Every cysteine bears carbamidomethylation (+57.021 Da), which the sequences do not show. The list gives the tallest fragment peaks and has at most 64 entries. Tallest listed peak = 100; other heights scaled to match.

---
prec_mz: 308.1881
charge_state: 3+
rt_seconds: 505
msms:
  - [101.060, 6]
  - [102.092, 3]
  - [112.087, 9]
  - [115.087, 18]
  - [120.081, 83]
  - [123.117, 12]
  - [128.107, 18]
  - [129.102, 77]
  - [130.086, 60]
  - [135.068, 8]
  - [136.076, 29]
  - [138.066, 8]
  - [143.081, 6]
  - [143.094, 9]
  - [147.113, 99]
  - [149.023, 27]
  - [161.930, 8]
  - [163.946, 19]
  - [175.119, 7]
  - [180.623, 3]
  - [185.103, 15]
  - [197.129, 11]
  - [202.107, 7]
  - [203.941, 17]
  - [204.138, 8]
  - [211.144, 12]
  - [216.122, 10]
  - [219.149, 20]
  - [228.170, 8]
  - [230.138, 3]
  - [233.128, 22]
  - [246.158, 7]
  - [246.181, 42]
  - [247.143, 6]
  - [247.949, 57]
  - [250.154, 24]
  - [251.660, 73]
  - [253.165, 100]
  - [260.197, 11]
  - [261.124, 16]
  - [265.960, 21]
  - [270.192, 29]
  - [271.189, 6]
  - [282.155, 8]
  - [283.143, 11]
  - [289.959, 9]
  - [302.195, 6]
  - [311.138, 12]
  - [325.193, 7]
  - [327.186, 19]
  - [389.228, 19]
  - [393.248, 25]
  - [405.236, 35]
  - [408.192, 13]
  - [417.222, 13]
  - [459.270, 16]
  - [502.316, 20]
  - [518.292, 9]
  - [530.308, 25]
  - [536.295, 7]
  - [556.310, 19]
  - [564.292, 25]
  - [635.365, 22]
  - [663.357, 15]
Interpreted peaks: 147.113 = y1, 246.181 = y2, 393.248 = y3, 197.129 = y3^2+, 556.310 = y4, 327.186 = y5^2+, 405.236 = y6^2+, 270.192 = b2, 530.308 = b4, 129.102 = y1-18, 130.086 = y1-17, 228.170 = y2-18, 253.165 = b2-17, 175.119 = b3-18^2+, 502.316 = a4, 219.149 = int(FV-28), 233.128 = int(PY-28), 247.143 = int(FV), 261.124 = int(PY), 283.143 = int(YF-28), 311.138 = int(YF), 408.192 = int(PYF), 417.222 = int(RPY), 564.292 = int(RPYF), 112.087 = imm(R-17), 120.081 = imm(F), 136.076 = imm(Y)
Proposed peptides:
1) IRPYFVK (confidence 99%)
Bonds covered: 6 of 6; Order not shown by the fragments: none

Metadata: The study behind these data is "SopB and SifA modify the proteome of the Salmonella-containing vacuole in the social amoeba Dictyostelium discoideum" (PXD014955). Organisms in this study: Dictyostelium discoideum and Salmonella enterica subsp. enterica serovar Typhimurium str. 14028S. Experimental condition: fraction: gel slice 1. Digestion was done with trypsin. Instrument: Q Exactive; fragmentation: HCD.